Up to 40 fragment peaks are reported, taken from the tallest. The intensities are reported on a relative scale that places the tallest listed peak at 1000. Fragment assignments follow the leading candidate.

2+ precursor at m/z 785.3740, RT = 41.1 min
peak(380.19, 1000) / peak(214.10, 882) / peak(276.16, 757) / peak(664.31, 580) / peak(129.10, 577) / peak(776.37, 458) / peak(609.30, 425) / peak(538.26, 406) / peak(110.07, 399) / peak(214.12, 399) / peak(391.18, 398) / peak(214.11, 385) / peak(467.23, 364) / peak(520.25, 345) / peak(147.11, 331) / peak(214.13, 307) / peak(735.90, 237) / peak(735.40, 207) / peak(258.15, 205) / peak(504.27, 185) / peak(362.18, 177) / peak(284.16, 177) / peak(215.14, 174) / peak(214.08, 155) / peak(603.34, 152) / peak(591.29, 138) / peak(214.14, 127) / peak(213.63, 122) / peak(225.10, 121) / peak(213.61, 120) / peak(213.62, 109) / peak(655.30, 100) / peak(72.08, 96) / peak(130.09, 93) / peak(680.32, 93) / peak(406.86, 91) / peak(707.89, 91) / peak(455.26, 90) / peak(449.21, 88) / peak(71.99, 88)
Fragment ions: {"72.08": "imm(V)", "110.07": "imm(H)", "129.10": "y1-H2O+", "130.09": "y1-NH3+", "147.11": "y1+", "215.14": "a2+", "225.10": "HS internal", "258.15": "y2-H2O+", "276.16": "y2+", "362.18": "b3-H2O+", "380.19": "b3+", "391.18": "y3+", "449.21": "b4-H2O+", "467.23": "b4+", "504.27": "y4+", "520.25": "b5-H2O+", "538.26": "b5+", "591.29": "b6-H2O+", "603.34": "y5+", "609.30": "b6+", "655.30": "y13-H2O++", "664.31": "y13++", "776.37": "precursor-H2O++"}
Assignment: EIHSAAGGEDVLDEK (near certain, 98%)
Modified residues: none
Chemical formula: C65H104N18O27
Precursor error: +1.0 ppm
Intensity explained: 67%
Bond coverage: 10 of 14
Neutral mass: 1568.733 Da

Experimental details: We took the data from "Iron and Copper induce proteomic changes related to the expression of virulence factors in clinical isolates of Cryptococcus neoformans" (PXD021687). The sample derives from Cryptococcus neoformans VNI. Sample conditions: strain: clinical isolate 2807 (VNI); material: cytoplasmic protein extract of yeast cells; medium: minimal medium. Cleaved with trypsin. Mass spectrometer: Q Exactive HF.